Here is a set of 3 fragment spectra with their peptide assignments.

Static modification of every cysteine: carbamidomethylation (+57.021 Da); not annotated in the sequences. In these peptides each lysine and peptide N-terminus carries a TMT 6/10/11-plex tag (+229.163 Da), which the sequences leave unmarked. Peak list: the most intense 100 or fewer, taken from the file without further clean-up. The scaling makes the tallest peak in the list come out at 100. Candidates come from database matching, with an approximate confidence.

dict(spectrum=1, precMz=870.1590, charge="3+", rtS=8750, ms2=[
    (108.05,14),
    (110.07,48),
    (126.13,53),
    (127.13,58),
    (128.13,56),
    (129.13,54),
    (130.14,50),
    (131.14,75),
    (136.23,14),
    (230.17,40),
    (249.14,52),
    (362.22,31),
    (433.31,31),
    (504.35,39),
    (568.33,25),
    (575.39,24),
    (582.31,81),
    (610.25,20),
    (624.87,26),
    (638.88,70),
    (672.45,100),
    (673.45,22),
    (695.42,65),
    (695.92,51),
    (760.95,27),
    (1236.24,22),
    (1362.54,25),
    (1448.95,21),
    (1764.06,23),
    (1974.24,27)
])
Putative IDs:
  SKAECEILMM(ox)VGLPAAGK | 85%
  none of these | 15%
Molecular formula: C105[13C]12H201N24[15N]3O32S3
Source protein: Heterogeneous nuclear ribonucleoprotein U-like protein 1 (Hnrnpul1, Q8VDM6)
Organism: Mus musculus
Precursor neutral mass: 2607.455 Da
Stretches of unproven order: S1-E6, M10-L13, G17-K18
Fragment matches:
y2 +GK: 433.31
y3 +A: 504.35
y4 +A: 575.39
y5 +P: 672.45
y10++: 610.25
b6++: 582.31
b7++ +I: 638.88
b8++ +L: 695.42
b9++ +M: 760.95
y5 M+1: 673.45

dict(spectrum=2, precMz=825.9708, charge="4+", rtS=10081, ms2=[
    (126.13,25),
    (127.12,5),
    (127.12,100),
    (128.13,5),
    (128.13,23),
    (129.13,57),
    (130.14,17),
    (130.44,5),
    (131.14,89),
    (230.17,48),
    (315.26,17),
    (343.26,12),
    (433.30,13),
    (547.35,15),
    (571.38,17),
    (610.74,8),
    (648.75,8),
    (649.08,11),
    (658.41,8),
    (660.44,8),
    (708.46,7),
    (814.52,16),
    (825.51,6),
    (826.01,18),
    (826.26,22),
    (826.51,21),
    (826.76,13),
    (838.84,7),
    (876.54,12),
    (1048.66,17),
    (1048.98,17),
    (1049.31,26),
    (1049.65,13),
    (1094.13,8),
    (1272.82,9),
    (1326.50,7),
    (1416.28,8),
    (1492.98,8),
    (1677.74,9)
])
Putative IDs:
  ILDSVGIEADDDRLNKVISELNGK | 90%
Molecular formula: C135[13C]12H249N34[15N]3O47
Source protein: Large ribosomal subunit protein P2 (Rplp2, P99027)
Organism: Mus musculus
Precursor neutral mass: 3299.854 Da
Stretches of unproven order: L2-D3, I7-D11, R13-I18, S19-E20, G23-K24
Fragment matches:
y2 +GK: 433.30
y3 +N: 547.35
y4 +L: 660.44
y6 +SE: 876.54
y12+++: 610.74
y13+++ +D: 649.08
y19++: 1272.82
b1 +I: 343.26
b3 +LD: 571.38
b4 +S: 658.41
b6 +VG: 814.52
a1: 315.26

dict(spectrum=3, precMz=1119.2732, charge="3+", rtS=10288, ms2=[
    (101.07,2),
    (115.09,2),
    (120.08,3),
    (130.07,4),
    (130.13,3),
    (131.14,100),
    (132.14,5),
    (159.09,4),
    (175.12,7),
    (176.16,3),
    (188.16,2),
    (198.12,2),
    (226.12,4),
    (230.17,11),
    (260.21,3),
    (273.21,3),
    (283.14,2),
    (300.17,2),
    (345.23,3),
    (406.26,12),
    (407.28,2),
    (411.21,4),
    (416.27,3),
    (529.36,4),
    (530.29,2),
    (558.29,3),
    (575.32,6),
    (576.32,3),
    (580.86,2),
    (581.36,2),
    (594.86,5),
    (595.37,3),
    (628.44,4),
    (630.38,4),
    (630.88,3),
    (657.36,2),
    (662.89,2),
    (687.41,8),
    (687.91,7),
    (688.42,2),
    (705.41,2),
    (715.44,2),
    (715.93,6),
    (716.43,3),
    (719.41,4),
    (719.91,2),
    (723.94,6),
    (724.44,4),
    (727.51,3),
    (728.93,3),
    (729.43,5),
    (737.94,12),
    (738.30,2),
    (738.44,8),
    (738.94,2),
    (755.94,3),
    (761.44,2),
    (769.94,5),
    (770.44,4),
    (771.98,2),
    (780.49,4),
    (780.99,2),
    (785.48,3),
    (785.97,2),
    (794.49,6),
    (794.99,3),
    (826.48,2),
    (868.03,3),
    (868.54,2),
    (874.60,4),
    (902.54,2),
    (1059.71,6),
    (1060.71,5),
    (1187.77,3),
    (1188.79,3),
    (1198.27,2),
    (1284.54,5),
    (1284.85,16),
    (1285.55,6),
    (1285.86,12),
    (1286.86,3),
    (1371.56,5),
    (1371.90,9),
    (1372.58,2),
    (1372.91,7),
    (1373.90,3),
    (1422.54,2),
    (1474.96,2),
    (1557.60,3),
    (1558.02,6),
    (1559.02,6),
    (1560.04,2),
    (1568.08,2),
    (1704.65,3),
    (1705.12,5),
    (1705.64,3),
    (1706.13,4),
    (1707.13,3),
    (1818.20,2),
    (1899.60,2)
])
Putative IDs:
  M(ox)FDKQQANTIFWSPQGQFVVLAGLR | 99%
Molecular formula: C149[13C]8H241N37[15N]2O40S
Source protein: Eukaryotic translation initiation factor 3 subunit B (Eif3b, Q8JZQ9)
Organism: Mus musculus
Precursor neutral mass: 3354.798 Da
Stretches of unproven order: M1-N8, G16-Q17, G23-L24
Fragment matches:
y1 +R: 175.12
y3 +GL: 345.23
y4 +A: 416.27
y5 +L: 529.36
y6 +V: 628.44
y7 +V: 727.51
y8 +F: 874.60
y10 +GQ: 1059.71
y11 +Q: 1187.77
y12 +P: 1284.85
y13 +S: 1371.90
y14 +W: 1558.02
y15 +F: 1705.12
y16 +I: 1818.20
b8++: 719.41
b9++ +T: 769.94
b10++ +I: 826.48
imm F: 120.08
imm W: 159.09
y10 M+1: 1060.71
y14 M+1: 1559.02

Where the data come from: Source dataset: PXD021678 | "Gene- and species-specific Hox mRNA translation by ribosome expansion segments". Source organism: Mus musculus. The study asks how a stem-loop in the 5' UTR of mouse Hoxa9 mRNA recruits ribosomes through rRNA expansion segment ES9S. RNA-protein complexes were pulled down with 4xS1m-aptamer fusion RNAs (Hoxa9 elements P3 and P4 in C3H/10T1/2 cell lysate; Hoxa9 IRES180 and an unrelated viral IRES in E11.5 embryo lysate) against an aptamer-only control, and quantified by TMT 6plex. Peptides were generated by digestion with trypsin. The mass spectrometer used was LTQ Orbitrap Elite, with HCD as the fragmentation method. Fragment m/z values are accurate only to about 0.5.